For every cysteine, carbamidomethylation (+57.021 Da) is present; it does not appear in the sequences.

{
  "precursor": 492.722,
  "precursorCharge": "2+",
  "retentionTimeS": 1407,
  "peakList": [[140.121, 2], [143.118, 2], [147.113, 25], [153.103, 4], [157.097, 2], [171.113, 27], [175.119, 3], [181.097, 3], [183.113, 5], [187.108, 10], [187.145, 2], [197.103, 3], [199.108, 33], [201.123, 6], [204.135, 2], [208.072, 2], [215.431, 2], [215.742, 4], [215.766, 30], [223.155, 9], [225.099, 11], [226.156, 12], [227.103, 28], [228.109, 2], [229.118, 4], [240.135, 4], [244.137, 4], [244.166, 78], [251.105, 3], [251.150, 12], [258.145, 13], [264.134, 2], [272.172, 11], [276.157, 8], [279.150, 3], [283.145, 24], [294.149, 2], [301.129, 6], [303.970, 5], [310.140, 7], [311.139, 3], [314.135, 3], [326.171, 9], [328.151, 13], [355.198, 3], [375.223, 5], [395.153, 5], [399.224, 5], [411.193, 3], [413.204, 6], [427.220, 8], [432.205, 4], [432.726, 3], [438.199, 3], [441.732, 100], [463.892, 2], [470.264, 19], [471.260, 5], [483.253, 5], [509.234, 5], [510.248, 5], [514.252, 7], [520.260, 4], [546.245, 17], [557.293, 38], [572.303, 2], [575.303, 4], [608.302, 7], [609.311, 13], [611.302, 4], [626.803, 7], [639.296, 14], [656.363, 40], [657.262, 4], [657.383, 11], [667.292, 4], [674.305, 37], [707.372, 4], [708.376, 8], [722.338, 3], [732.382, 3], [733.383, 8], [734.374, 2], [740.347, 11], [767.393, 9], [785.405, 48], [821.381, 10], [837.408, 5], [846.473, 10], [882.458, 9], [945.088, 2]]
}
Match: YFQNCPR
Certainty: 0.85
Modifications: only the fixed ones
Molecular formula: C43H61N13O12S
Calculated monoisotopic mass: 983.4283 Da
Bond coverage: 6 of 6
From protein: Vasopressin-neurophysin 2-copeptin (AVP, P01180)
Protein positions: 21-27
Cleavage: one end was not made by the enzyme
Order not shown by the fragments: none
Annotated peaks: y(1) = 175.119 | y(2) = 272.172 | y(3) = 432.205 | y(4) = 546.245 | y(5) = 674.305 | y(6) = 821.381 | y(6)²⁺ = 411.193 | b(2) = 311.139 | a(2) = 283.145

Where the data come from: The sample was taken from Bos taurus. Conditions of this sample: material: hypothalamic arcuate nucleus. Proteins were subjected to digestion with trypsin. Mass spectrometer: Q Exactive HF. Fragmentation method: HCD.